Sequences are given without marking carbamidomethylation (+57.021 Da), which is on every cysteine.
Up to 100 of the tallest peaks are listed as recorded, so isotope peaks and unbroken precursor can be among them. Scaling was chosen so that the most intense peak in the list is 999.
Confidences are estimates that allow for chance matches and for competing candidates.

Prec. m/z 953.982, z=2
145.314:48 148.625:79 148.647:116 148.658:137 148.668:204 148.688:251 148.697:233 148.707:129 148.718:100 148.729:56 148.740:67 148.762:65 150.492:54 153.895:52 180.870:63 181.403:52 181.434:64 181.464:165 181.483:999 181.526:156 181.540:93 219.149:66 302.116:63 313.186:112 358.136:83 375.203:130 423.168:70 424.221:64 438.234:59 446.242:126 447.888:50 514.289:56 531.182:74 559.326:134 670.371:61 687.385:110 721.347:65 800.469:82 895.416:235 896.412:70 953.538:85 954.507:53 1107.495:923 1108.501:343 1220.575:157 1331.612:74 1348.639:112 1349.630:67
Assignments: 219.149: a2; 313.186: internal QAL; 375.203: b3; 438.234: y4; 446.242: b4; 559.326: b5; 687.385: b6; 800.469: b7; 895.416: y9; 896.412: y9 iso1; 1107.495: y11; 1108.501: y11 iso1; 1220.575: y12; 1331.612: y13-NH3; 1348.639: y13
Proposed sequence: FVQALQIPDGPTSDSGFK
Reliability: 90%
Alternative assignments: -
PTMs: none; Formula: C86H131N21O28; Calculated mass: 1905.9472 Da; Matched intensity: 41%; Bonds covered: 7 of 17; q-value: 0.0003; Species: Homo sapiens; Cleavage: one end was not made by the enzyme; Residues whose order the peaks leave open: F1-Q3, P8-D9, G10-D14, S15-K18

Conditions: The sample was prepared from Homo sapiens. Conditions of this sample: strain: HEK293T; material: cells; genotype: overexpression of FLAG-tagged LARS; extract: anti-FLAG affinity purification, in-gel digest of LARS band. The enzyme used for digestion was trypsin. MS used: Orbitrap Eclipse.